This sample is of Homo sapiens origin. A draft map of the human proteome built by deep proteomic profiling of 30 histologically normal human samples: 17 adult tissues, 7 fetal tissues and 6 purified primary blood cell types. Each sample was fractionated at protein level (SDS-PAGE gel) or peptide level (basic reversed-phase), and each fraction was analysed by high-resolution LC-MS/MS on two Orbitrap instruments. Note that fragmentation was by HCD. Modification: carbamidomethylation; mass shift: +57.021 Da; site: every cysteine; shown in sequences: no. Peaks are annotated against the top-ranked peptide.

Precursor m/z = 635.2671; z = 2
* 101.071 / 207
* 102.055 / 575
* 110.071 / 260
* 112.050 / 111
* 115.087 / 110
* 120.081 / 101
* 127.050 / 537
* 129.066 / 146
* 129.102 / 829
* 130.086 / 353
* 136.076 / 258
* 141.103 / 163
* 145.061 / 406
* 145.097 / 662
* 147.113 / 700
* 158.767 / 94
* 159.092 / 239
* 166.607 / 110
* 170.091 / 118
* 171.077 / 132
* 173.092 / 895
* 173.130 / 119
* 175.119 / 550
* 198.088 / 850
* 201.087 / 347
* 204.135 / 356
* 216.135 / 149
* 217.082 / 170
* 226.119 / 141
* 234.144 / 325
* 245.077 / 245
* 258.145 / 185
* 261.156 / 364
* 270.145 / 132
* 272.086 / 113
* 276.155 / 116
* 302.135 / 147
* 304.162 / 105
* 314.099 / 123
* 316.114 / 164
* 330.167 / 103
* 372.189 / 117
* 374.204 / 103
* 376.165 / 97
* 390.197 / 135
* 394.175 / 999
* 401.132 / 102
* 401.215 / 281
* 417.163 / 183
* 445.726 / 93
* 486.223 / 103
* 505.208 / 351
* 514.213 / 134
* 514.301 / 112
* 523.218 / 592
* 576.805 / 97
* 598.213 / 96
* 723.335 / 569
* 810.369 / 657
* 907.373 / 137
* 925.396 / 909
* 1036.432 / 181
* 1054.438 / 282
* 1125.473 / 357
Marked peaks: y1 (147.113); y2 (234.144); y3 (394.175); y4 (523.218); y6 (723.335); y7 (810.369); y8 (925.396); y9 (1054.438); y10 (1125.473); b1 (145.061); y1-H2O (129.102); y1-NH3 (130.086); y2-H2O (216.135); y3-H2O (376.165); y4-H2O (505.208); y9-H2O (1036.432); b2-H2O (198.088); internal AE-CO (173.092); internal AE (201.087); internal ED-CO (217.082); internal ED (245.077); internal AED (316.114); internal SLE (330.167); E immonium (102.055)
Ranked matches:
* [+43.0058]-TAEDSSLECSK (confidence 99%)
Modifications: carbamylation on the N-terminus | Chemical formula: C48H80N14O24S | Intensity explained: 60% | Cleavages seen: 9 of 10 | Taxon: Homo sapiens | Measured neutral mass: 1268.520 Da